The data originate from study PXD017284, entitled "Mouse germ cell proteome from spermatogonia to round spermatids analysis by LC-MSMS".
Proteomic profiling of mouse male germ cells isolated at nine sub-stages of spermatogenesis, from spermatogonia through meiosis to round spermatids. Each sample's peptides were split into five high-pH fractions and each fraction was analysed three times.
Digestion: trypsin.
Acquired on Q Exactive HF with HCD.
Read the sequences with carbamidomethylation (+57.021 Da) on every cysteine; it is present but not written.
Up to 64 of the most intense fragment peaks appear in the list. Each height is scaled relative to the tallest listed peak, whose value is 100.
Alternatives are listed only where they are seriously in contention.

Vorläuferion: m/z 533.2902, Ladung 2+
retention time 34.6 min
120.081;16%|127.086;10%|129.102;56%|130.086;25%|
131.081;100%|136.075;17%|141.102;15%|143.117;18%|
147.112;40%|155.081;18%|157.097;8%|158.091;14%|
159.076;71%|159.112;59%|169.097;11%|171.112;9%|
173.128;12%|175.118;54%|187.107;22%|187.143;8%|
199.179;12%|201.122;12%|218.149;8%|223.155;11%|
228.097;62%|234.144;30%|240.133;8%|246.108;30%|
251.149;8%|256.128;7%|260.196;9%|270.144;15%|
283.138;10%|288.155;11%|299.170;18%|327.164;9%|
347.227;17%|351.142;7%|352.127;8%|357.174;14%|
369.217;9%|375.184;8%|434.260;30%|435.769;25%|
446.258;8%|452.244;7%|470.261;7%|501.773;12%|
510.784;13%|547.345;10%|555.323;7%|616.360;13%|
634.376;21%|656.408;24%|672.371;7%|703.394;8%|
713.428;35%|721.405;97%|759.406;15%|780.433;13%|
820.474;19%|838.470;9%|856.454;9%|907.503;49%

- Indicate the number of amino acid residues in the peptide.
  Residue count: 11.

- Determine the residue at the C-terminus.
  Lysine, written K.

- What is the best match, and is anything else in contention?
  1. SASVSSISLSK (confidence 0.99)

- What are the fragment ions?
  - 147.112: y1
- 234.144: y2
- 347.227: y3
- 434.260: y4
- 547.345: y5
- 634.376: y6
- 721.405: y7
- 820.474: y8
- 907.503: y9
- 159.076: b2
- 246.108: b3
- 129.102: y1-H2O
- 130.086: y1-NH3
- 616.360: y6-H2O
- 703.394: y7-H2O
- 228.097: b3-H2O
- 327.164: b4-H2O
- 131.081: a2
- 159.112: int. SV-CO
- 169.097: int. SV-H2O
- 173.128: int. SI-CO
- 187.107: int. SV
- 201.122: int. SI
- 270.144: int. SSI-H2O
- 288.155: int. SSI
- 375.184: int. SSIS

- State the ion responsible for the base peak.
  m/z 131.081 is a2: the first 2 residues (SA), charge 1+, minus CO.

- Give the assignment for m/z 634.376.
  At m/z 634.376: y6, corresponding to the last 6 residues (SISLSK), charge 1+.

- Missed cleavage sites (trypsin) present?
  No missed cleavages.

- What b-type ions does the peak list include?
  b2 and b3.